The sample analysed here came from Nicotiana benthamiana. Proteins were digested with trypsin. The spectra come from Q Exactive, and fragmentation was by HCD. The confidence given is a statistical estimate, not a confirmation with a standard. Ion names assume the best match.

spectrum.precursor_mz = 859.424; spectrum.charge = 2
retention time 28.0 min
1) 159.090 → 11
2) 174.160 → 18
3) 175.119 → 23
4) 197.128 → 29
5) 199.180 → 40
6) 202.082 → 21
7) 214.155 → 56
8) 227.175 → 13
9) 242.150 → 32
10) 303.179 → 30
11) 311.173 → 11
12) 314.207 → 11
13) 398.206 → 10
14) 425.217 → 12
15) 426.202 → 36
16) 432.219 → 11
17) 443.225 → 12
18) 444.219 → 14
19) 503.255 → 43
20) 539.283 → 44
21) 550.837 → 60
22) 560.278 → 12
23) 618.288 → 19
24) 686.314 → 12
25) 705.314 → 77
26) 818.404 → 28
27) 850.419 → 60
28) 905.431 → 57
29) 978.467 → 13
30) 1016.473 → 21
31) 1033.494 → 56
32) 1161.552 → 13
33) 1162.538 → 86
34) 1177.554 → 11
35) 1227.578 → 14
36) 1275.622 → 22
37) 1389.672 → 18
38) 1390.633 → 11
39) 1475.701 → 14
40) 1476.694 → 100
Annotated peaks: 175.119 (y1+ +R), 303.179 (y2+ +Q), 432.219 (y3+ +E), 503.255 (y4+ +A), 618.288 (y5+ +D), 705.314 (y6+ +S), 818.404 (y7+ +I), 905.431 (y8+ +S), 1033.494 (y9+ +Q), 1162.538 (y10+ +Q(deam)), 1275.622 (y11+ +L), 1389.672 (y12+ +N), 1476.694 (y13+ +S), 242.150 (b2+ +QI), 443.225 (b4+ +SN), 444.219 (y8-H2O++), 1016.473 (y9-NH3+), 311.173 (b3-H2O+), 425.217 (b4-H2O+), 426.202 (b4-NH3+), 539.283 (b5-NH3+), 214.155 (a2+), 850.419 (precursor-H2O++), 202.082 (int. SN)
Sequences that fit:
1) QISNLQ(deam)QSISDAEQR: 0.99
Modified residues: deamidation on Q6; Cleavages seen: 13 of 14; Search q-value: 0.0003; Neutral mass: 1716.833 Da; Order taken from the database: Q1-I2